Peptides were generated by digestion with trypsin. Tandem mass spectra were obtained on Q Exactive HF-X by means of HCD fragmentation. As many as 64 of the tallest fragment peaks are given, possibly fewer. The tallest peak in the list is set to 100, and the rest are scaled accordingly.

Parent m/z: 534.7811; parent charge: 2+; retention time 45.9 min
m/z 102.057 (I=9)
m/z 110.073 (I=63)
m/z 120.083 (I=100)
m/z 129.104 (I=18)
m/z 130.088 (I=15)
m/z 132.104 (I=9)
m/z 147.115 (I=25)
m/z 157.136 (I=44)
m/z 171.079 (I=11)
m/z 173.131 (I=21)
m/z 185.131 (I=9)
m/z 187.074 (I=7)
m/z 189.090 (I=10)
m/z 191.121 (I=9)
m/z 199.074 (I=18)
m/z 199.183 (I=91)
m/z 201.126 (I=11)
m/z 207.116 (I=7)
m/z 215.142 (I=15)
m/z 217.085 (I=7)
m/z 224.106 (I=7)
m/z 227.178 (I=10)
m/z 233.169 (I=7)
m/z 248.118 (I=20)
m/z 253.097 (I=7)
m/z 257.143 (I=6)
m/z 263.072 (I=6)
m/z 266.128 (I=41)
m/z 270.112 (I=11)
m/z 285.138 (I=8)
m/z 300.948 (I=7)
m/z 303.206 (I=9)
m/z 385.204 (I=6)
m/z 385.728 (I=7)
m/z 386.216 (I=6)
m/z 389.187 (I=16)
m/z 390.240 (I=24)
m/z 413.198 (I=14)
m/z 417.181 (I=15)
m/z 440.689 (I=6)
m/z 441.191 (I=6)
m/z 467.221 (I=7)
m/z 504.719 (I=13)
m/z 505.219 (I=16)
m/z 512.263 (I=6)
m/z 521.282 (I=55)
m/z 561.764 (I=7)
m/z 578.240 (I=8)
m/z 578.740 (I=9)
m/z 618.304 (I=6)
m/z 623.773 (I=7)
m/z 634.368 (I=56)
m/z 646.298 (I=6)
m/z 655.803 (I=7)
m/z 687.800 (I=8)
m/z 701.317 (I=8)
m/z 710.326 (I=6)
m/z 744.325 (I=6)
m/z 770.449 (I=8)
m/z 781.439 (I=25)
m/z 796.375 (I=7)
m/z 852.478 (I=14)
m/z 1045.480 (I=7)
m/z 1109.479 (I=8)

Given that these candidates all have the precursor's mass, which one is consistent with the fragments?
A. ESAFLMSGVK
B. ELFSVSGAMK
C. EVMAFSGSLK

(A)

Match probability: 0.99
Explained peaks: 102.057 (a1); 120.083 (imm(F)); 129.104 (y1-H2O); 130.088 (y1-NH3); 147.115 (y1); 189.090 (a2); 199.074 (b2-H2O); 217.085 (b2); 270.112 (b3-H2O); 303.206 (y3); 390.240 (y4); 417.181 (b4-H2O); 521.282 (y5); 634.368 (y6); 781.439 (y7); 852.478 (y8)